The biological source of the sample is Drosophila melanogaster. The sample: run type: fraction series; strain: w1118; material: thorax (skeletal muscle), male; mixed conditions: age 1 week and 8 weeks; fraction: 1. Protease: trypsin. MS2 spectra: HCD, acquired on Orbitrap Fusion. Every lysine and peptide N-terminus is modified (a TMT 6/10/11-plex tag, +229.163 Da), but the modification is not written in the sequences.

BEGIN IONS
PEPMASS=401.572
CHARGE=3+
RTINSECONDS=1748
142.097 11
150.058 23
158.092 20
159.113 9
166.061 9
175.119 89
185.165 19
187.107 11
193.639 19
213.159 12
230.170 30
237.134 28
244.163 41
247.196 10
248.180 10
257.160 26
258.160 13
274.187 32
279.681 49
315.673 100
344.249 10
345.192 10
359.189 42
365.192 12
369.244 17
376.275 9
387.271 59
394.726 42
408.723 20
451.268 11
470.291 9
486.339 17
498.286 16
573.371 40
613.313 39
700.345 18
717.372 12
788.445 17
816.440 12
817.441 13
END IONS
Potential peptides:
1) REDSVIVR [confident, 99%]
Modifications: only the fixed ones; Calculated monoisotopic mass: 1201.6982 Da; Intensity explained: 69%; Backbone bonds with an ion: 7 of 7; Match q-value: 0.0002; Stretches of unproven order: none
Assigned peaks: {"315.673": "b3^2", "175.119": "y1", "387.271": "y3", "359.189": "b4^2", "573.371": "y5", "613.313": "b3-NH3", "274.187": "y2", "230.170": "whole tag", "257.160": "y2-NH3", "408.723": "b5^2", "158.092": "y1-NH3", "193.639": "b1^2", "185.165": "internal VI-CO", "700.345": "b4-NH3", "486.339": "y4", "788.445": "a5", "498.286": "b2-NH3", "817.441": "y7", "258.160": "b2^2", "816.440": "b5", "717.372": "b4", "213.159": "internal VI", "187.107": "internal SV", "159.113": "internal SV-CO"}